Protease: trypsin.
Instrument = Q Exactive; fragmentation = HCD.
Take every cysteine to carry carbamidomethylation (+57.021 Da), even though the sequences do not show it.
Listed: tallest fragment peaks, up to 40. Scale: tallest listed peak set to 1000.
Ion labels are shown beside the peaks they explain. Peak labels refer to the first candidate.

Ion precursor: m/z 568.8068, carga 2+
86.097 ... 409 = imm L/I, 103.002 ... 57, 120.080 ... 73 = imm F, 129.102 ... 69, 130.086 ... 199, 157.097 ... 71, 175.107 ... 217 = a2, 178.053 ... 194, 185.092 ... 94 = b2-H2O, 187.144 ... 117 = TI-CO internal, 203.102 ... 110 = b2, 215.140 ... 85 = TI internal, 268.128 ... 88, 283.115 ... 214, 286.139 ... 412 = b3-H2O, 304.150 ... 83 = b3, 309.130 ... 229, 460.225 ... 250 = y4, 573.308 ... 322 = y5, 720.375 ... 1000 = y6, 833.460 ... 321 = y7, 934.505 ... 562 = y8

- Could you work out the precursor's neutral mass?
  1135.599 Da, the result of (m/z minus 1.00728) times 2.

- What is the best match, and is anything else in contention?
  TTTIFLNGNR (99%)

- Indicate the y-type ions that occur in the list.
  y4, y5, y6, y7 and y8.

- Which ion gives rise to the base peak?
  That peak, m/z 720.375, is y6: the last 6 residues (FLNGNR), charge 1+.

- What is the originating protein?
  Tenascin XB (Tnxb, A0A5F8MPH8), residues 4155 to 4164; it is shared, with other genes numbering 1.